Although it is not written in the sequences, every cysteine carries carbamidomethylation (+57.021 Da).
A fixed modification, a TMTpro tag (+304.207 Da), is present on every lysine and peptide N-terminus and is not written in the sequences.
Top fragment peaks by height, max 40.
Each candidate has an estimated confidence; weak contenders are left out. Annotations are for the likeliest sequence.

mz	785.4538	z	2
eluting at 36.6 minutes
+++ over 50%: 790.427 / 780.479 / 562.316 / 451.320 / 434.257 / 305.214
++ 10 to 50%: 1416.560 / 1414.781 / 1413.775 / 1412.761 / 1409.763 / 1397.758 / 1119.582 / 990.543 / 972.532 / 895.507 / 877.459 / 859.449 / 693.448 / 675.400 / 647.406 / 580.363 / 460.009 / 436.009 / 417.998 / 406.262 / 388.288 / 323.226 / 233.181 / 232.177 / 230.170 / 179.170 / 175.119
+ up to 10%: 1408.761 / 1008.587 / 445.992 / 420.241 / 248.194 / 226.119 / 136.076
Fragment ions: intact tag (305.21); a1 (406.26); b1 (434.26); y1 (451.32); b2 (562.32); y2 (580.36); a3 (647.41); b3 (675.40); y3 (693.45); y4 (780.48); b4 (790.43); b5-H2O (859.45); b5 (877.46); y5 (895.51); b6-H2O (972.53); b6 (990.54); y6 (1008.59); b7 (1119.58)
Best candidate: EQLDSLEK [0.99]
Chemical formula: C56[13C]14H118N12[15N]4O23
Error: +1.5 ppm
Cleavages seen: 7 of 7
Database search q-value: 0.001
Source protein: Mitochondrial potassium channel (Ccdc51, Q5PPN7)
Protein positions: 321-328

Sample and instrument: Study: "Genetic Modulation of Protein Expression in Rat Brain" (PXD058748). Biological source: Rattus norvegicus. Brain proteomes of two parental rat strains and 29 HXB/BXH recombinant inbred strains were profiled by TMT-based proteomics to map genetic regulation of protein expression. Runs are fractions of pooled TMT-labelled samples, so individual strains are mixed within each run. Conditions of this sample: material: whole brain. Protein digestion was performed with trypsin. Peptides were fragmented with HCD and the spectra were recorded on Orbitrap Fusion.